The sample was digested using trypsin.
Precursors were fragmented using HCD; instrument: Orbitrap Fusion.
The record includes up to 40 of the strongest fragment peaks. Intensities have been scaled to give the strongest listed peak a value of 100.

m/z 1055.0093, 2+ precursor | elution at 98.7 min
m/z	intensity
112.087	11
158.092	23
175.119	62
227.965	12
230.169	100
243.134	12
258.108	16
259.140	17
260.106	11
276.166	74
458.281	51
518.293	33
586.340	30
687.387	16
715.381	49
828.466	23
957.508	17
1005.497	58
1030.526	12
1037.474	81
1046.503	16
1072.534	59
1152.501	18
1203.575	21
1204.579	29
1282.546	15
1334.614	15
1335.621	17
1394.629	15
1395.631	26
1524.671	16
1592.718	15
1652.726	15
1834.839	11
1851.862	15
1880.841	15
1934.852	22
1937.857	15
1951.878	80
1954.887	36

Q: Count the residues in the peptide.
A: A total of 14 residues.

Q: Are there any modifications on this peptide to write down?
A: Affirmative: a TMT 6/10/11-plex tag on the N-terminus and succinylation on K1.

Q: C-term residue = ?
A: Residue: arginine (R).

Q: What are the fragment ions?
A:
- 175.119: y_1+
- 276.166: y_2+
- 518.293: y_4+
- 1037.474: y_8+
- 1152.501: y_9+
- 1394.629: y_11+
- 458.281: b_1+
- 586.340: b_2+
- 715.381: b_3+
- 828.466: b_4+
- 957.508: b_5+
- 1072.534: b_6+
- 1203.575: b_7+
- 1334.614: b_8+
- 158.092: y_1-NH3+
- 259.140: y_2-NH3+
- 687.387: a_3+
- 243.134: EL internal
- 258.108: QE internal
- 260.106: MQ internal
- 112.087: imm(R-NH3)
- 230.169: intact tag
- 1204.579: b_7+ isotope
- 1335.621: b_8+ isotope

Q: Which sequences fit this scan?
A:
#1 (+229.16)-K(+100.02)QELEDMMQELETR (90%)

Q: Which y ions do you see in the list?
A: y1, y2, y4, y8, y9 and y11.

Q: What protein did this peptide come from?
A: Myosin heavy chain, non-muscle (zip, Q99323), residues 1001 to 1014 (not unique: other genes encoding it, 1).

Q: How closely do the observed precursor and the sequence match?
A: Error in ppm: +3.4 (calculated m/z 1055.0057).